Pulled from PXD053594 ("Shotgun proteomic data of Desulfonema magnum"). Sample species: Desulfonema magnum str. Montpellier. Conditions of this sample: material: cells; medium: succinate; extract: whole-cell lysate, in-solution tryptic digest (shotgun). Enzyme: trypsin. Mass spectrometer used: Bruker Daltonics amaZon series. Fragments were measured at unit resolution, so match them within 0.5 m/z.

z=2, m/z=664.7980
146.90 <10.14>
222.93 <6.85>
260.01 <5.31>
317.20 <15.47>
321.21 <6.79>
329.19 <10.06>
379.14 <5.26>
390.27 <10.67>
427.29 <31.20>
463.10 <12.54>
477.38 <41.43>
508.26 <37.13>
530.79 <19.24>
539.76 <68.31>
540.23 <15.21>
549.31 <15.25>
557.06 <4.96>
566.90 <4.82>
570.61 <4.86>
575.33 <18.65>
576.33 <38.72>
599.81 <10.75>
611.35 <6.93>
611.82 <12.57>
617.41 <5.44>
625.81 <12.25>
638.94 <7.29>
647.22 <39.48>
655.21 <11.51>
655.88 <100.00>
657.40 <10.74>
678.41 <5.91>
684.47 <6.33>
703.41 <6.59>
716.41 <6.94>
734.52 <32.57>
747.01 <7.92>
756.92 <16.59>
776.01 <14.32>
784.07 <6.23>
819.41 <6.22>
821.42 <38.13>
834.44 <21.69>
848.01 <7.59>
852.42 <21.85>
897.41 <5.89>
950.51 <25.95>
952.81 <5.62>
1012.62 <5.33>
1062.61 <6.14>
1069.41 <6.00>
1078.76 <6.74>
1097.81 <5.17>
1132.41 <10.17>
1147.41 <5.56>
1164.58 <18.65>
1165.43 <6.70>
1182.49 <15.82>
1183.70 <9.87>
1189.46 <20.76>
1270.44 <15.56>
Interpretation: SYQESGTVC(cam)GIK [very high]
Theoretical neutral mass: 1327.6078 Da; Intensity explained: 54%; Backbone bonds with an ion: 9 of 11; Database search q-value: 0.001; Protein match: Phosphoribosylaminoimidazole-succinocarboxamide synthase (purC, A0A975BQQ7); Neutral mass: 1327.581 Da; Order not shown by the fragments: S1-Y2, G6-T7
Fragment ions:
317.20: y3
477.38: y4
576.33: y5
734.52: y7
821.42: y8
950.51: y9
539.76: y10(2+)
379.14: b3
508.26: b4
852.42: b8
1012.62: b9
1069.41: b10
1182.49: b11
716.41: y7-H2O
530.79: y10-H2O(2+)
834.44: b8-H2O
1164.58: b11-H2O
655.88: p-H2O(2+)